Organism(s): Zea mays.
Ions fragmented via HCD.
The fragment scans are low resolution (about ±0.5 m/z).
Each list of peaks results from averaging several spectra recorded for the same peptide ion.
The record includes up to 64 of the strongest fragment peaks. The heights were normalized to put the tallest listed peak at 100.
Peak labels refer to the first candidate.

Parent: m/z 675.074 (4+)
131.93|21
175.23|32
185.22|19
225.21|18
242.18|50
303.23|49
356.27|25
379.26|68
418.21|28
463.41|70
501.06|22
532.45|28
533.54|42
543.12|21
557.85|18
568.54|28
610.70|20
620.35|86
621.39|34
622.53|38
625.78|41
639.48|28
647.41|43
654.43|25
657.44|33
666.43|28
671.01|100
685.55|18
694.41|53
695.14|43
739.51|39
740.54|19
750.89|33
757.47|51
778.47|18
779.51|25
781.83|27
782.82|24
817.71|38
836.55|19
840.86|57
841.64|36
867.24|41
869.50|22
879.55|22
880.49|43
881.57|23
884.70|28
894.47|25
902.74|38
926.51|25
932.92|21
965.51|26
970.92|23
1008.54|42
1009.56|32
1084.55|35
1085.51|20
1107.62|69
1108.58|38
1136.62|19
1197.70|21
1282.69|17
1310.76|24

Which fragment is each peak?
* 175.23 = y1
* 303.23 = y3
* 418.21 = y4
* 620.35 = y6
* 757.47 = y7
* 379.26 = y7^2
* 894.47 = y8
* 965.51 = y9
* 568.54 = y11^2
* 694.41 = y13^2
* 463.41 = y13^3
* 750.89 = y14^2
* 501.06 = y14^3
* 557.85 = y16^3
* 610.70 = y18^3
* 356.27 = b3
* 639.48 = b6
* 869.50 = b8
* 926.51 = b9
* 1084.55 = b11
* 543.12 = b11^2
* 1197.70 = b12
* 1310.76 = b13
* 817.71 = b16^2
* 867.24 = b17^2
* 902.74 = b18^2
* 685.55 = y13-H2O^2
* 781.83 = b15^2 or y23^3
* 671.01 = precursor-H2O^4
* 621.39 = y6+i
* 1085.51 = b11+i

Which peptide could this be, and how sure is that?
AQRPGETEGTGLLHDAVAHHSDDGAR
Reliability: 0.99
Not ruled out: none in contention

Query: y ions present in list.
y1, y3, y4, y6, y7, y8, y9, y11, y13, y14, y16 and y18.

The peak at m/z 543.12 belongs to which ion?
The peak at m/z 543.12 comes from b11^2, that is, the first 11 residues (AQRPGETEGTG), charge 2+.

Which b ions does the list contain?
b3, b6, b8, b9, b11, b12, b13, b16, b17 and b18.